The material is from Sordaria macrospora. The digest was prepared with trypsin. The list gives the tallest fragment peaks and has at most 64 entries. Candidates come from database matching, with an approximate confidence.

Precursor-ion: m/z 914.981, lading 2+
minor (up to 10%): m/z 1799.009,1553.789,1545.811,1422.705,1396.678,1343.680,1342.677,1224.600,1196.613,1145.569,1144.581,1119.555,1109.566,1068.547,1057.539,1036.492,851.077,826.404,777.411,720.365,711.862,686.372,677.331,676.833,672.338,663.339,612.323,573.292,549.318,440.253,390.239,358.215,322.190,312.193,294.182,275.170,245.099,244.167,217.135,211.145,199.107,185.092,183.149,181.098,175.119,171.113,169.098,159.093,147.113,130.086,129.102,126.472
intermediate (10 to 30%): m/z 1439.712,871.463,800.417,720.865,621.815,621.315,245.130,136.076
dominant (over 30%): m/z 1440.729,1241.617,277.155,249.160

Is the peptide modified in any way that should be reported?
No modification to report.

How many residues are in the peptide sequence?
16 residues long.

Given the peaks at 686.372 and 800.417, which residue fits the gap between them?
The gap amounts to 114.045; the matching residue is asparagine (N) at residue mass 114.043.

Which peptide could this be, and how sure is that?
IYIPTPSWANHGAVFR (99%)

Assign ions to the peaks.
m/z 277.155: b2
m/z 249.160: a2
m/z 1241.617: y11
m/z 1439.712: y13
m/z 871.463: y8
m/z 621.315: y11(2+)
m/z 136.076: imm Y
m/z 800.417: y7
m/z 199.107: internal PT
m/z 1057.539: y9
m/z 549.318: y5
m/z 1422.705: y13-NH3
m/z 171.113: internal AV
m/z 175.119: y1
m/z 720.365: y13(2+)
m/z 1343.680: y12 13C
m/z 686.372: y6
m/z 159.093: imm W
m/z 711.862: y13-NH3(2+)
m/z 1224.600: y11-NH3
m/z 211.145: internal IP
m/z 1342.677: y12
m/z 322.190: y2
m/z 181.098: internal PT-H2O
m/z 390.239: b3
m/z 1144.581: y10
m/z 185.092: internal PS
m/z 312.193: internal IPT
m/z 294.182: internal IPT-H2O
m/z 183.149: internal IP-CO

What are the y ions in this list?
y1, y2, y5, y6, y7, y8, y9, y10, y11, y12 and y13.

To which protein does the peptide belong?
Aspartate aminotransferase (SMACR_08142, A0A8S8ZH96), residues 156 to 171.